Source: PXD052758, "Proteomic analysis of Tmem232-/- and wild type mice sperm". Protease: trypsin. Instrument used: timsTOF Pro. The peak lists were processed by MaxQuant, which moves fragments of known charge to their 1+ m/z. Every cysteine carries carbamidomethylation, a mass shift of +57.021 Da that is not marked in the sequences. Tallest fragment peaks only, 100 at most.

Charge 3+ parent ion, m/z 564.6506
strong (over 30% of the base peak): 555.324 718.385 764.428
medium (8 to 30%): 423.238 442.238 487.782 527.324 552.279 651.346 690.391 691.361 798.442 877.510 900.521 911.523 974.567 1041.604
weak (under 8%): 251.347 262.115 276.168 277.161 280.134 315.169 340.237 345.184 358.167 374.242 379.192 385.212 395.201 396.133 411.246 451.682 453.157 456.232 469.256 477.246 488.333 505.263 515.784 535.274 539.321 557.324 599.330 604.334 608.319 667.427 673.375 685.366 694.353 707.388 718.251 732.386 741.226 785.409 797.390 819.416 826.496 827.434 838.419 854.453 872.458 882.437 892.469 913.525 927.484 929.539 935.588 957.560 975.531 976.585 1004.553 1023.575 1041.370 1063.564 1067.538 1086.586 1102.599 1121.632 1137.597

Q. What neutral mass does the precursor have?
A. 1690.930 Da, the result of (m/z minus 1.00728) times 3.

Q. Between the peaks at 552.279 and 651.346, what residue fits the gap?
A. The peaks are 99.067 apart, matching valine (V) with residue mass 99.068.

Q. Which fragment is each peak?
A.
ion	m/z
y2	276.168
y3	423.238
y4	552.279
y5	651.346
y6	764.428
y7	877.510
y8	974.567
y8^2	487.782
b4	442.238
b5	555.324
b6	718.385
b9	1041.604
a6	690.391

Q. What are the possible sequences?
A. RDAVIYPILVEFTR
Confidence in the match: 99%
Other possibilities: n/a

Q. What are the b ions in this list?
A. b4, b5, b6 and b9.

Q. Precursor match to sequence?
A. We calculate m/z 564.6542, so the error is -6.3 ppm.